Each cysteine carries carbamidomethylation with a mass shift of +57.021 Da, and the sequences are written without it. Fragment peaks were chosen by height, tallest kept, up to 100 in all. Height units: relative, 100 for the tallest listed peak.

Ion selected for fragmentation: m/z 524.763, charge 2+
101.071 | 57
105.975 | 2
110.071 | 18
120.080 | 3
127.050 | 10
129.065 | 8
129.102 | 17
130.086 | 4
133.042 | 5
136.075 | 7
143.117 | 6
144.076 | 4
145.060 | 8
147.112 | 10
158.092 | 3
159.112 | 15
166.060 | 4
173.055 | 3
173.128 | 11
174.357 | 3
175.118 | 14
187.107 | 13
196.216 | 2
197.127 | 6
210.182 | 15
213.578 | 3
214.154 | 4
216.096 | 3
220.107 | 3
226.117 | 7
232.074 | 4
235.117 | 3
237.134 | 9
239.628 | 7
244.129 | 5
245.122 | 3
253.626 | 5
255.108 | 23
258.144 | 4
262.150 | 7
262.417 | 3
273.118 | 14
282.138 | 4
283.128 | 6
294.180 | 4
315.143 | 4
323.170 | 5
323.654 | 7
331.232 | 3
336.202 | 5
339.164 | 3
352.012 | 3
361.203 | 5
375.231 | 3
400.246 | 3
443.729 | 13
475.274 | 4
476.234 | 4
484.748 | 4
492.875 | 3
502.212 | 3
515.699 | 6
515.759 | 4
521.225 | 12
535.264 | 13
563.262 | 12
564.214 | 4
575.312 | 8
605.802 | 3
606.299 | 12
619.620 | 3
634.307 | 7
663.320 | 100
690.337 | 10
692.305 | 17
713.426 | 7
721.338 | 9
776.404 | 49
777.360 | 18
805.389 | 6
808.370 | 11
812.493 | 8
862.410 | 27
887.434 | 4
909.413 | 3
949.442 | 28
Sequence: VSGLESDVDK
Confidence in the match: very strong
Modified residues: none | Formula: C43H73N11O19 | Cleavages seen: 8 of 9 | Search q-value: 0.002 | Protein: Major antigen-like (LOC116302482, A0A6P8ILJ0) | Location: 229-238 | Observed mass: 1047.511 Da
Fragment ions:
129.10,y1-H2O
130.09,y1-NH3
147.11,y1
159.11,a2
187.11,b2
226.12,b3-H2O
244.13,b3
282.14,y5++
361.20,y3
476.23,y4
515.76,precursor-H2O++
563.26,y5
692.31,y6
805.39,y7
862.41,y8
949.44,y9

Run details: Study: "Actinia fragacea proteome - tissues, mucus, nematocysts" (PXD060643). Species sampled: Actinia fragacea. Sample details: extract: SDT buffer protein extract, trypsin digest. Protease for the digest: trypsin. These spectra were measured on Q Exactive HF.